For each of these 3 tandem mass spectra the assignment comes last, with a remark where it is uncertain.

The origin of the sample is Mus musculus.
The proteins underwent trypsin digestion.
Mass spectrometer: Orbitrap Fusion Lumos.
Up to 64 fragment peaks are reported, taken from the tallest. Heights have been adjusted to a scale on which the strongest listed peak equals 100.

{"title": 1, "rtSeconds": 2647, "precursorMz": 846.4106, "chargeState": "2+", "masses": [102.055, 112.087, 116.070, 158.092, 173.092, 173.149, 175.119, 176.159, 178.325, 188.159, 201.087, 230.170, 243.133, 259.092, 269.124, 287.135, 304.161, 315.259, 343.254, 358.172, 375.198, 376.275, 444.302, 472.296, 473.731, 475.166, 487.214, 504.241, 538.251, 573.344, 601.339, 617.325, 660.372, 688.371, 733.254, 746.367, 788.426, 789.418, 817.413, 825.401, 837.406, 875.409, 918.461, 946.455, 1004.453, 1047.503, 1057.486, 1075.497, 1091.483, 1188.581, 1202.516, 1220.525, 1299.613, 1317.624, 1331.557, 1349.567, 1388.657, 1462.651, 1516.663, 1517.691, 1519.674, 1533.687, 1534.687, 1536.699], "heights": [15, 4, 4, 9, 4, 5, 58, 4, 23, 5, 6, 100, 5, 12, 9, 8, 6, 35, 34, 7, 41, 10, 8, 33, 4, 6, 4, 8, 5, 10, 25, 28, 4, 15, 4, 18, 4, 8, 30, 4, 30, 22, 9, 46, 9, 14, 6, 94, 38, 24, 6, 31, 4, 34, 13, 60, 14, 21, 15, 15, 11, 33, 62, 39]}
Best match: [TMT6plex]-IEESEEEIEAER
ID confidence: 0.75
Interpreted peaks:
Imm-E	102.055
Imm-R-17	112.087
y(1)-17	158.092
int(EA-28)	173.092
y(1)	175.119
int(EA)	201.087
intact tag	230.170
int(EI)	243.133
int(EE)	259.092
y(2)-17	287.135
y(2)	304.161
a(1)	315.259
b(1)	343.254
y(3)-17	358.172
y(3)	375.198
a(2)	444.302
b(2)	472.296
int(EESE)	475.166
y(4)-17	487.214
y(4)	504.241
a(3)	573.344
b(3)	601.339
y(5)	617.325
a(4)	660.372
b(4)	688.371
y(6)	746.367
a(5)	789.418
b(5)	817.413
precursor-18^2	837.406
y(7)	875.409
a(6)	918.461
b(6)	946.455
y(8)	1004.453
a(7)	1047.503
b(7)-18	1057.486
b(7)	1075.497
y(9)	1091.483
b(8)	1188.581
y(10)-18	1202.516
y(10)	1220.525
b(9)-18	1299.613
b(9)	1317.624
y(11)-18	1331.557
y(11)	1349.567
b(10)	1388.657
b(11)	1517.691

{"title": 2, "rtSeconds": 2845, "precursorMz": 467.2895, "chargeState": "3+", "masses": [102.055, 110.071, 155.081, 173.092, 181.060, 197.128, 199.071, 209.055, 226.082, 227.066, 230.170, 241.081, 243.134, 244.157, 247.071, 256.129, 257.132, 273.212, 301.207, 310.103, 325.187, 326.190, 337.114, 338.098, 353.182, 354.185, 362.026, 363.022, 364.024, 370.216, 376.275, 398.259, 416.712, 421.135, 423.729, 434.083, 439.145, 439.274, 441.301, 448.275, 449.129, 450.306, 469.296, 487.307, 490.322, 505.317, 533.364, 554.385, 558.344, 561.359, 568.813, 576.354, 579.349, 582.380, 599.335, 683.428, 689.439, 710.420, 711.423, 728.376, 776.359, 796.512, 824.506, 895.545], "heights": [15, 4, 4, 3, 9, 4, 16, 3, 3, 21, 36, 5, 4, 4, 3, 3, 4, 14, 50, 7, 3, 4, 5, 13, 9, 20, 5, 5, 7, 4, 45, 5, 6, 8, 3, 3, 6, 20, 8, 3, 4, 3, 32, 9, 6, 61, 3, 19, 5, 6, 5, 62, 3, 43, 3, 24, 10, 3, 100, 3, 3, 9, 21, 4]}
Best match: [TMT6plex]-APAEILAEK[TMT6plex]
ID confidence: 0.65
Other contenders: [TMT6plex]-APEAILAEK[TMT6plex] [0.05]
Interpreted peaks for the first candidate:
Imm-E	102.055
intact tag	230.170
int(EI)	243.134
y(2)-18^2	244.157
a(1)	273.212
b(1)	301.207
y(1)	376.275
b(2)	398.259
a(3)	441.301
b(3)	469.296
y(2)-18	487.307
y(2)	505.317
y(3)-18	558.344
y(3)	576.354
a(5)	683.428
y(4)	689.439
b(5)	711.423
a(6)	796.512
b(6)	824.506
b(7)	895.545

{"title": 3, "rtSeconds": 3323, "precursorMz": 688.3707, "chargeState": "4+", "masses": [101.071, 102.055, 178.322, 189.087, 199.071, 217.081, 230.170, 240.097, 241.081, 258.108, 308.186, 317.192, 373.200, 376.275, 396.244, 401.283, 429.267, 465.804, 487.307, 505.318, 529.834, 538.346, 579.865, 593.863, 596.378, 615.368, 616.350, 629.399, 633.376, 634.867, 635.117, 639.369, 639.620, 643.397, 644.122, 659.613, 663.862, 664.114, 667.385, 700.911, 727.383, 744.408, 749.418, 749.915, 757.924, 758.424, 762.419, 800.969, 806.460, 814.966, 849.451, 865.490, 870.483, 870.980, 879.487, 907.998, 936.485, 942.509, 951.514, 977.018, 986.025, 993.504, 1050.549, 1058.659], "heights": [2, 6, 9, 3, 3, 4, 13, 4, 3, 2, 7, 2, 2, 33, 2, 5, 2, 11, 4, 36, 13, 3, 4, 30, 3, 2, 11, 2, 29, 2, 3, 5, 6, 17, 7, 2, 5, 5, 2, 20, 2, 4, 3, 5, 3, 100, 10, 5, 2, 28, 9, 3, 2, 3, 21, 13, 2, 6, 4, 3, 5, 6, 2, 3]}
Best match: [TMT6plex]-TK[TMT6plex]LEQQVDDLEGSSEQEK[TMT6plex]
ID confidence: 0.75
Interpreted peaks:
Imm-Q	101.071
Imm-E	102.055
int(SE-28)	189.087
int(SE-18)	199.071
int(SE)	217.081
intact tag	230.170
int(EQ-18)	240.097
int(EQ)	258.108
y(3)-18^2	308.186
y(3)^2	317.192
y(4)-17^2	373.200
y(1)	376.275
b(3)^2	401.283
b(4)^2	465.804
y(2)-18	487.307
y(2)	505.318
b(5)^2	529.834
b(6)^2	593.863
y(3)-18	615.368
y(3)-17	616.350
y(3)	633.376
b(7)^2	643.397
b(8)^2	700.911
y(4)-18	744.408
b(9)-18^2	749.418
b(9)-17^2	749.915
b(9)^2	758.424
y(4)	762.419
b(10)-17^2	806.460
b(10)^2	814.966
y(5)	849.451
b(11)-18^2	870.483
b(11)-17^2	870.980
b(11)^2	879.487
b(12)^2	907.998
y(6)	936.485
b(13)-18^2	942.509
b(13)^2	951.514
b(14)-18^2	986.025
y(7)	993.504
b(15)-18^2	1050.549
b(5)	1058.659